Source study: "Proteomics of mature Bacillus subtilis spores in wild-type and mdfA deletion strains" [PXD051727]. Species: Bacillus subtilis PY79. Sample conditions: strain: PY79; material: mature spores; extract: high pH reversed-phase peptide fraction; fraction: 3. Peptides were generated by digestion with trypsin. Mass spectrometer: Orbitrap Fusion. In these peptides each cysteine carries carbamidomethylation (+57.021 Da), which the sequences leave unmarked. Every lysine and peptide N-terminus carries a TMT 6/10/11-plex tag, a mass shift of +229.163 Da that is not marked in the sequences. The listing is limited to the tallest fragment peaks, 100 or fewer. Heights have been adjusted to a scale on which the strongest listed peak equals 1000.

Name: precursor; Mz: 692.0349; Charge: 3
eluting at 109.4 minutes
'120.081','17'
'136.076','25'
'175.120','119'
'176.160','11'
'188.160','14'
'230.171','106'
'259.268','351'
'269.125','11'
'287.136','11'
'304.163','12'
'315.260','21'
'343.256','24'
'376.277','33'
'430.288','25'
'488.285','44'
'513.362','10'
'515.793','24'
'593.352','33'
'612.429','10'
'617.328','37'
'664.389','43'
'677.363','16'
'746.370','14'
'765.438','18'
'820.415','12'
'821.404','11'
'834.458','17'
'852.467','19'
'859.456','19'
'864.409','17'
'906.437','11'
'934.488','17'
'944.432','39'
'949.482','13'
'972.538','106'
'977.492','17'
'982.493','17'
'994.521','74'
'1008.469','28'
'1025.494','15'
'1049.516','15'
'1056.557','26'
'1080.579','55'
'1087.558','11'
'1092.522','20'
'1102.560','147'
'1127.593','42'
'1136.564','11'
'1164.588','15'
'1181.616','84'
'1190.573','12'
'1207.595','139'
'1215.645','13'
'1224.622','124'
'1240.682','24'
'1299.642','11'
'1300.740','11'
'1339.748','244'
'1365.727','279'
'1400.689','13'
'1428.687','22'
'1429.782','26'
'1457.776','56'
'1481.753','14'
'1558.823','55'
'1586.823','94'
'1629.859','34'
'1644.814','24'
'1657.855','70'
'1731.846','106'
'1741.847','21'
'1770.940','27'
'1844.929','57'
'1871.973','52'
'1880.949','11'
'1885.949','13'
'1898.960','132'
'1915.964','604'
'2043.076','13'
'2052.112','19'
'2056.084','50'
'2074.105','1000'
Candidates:
  LSYATSLDLLEEAIER with a sodium ion in place of a proton (+21.982 Da); the site is not settled, fairly high
From protein: Aspartate aminotransferase (aspB, P53001)
Location: 369-384
Taxon: Bacillus subtilis
Fragment annotation:
136.076 immonium Y
175.120 y1
230.171 tag ion
287.136 y2-NH3
304.163 y2
315.260 a1
343.256 b1
430.288 b2
488.285 y4
593.352 b3
617.328 y5
664.389 b4
746.370 y6
765.438 b5
834.458 b6-H2O
852.467 b6
859.456 y7
972.538 y8
1092.522 y9-NH3
1102.560 b8
1215.645 b9
1429.782 a11
1457.776 b11
1481.753 y13
1558.823 a12
1586.823 b12
1629.859 a13
1644.814 y14
1657.855 b13
1731.846 y15
1770.940 b14
2074.105 parent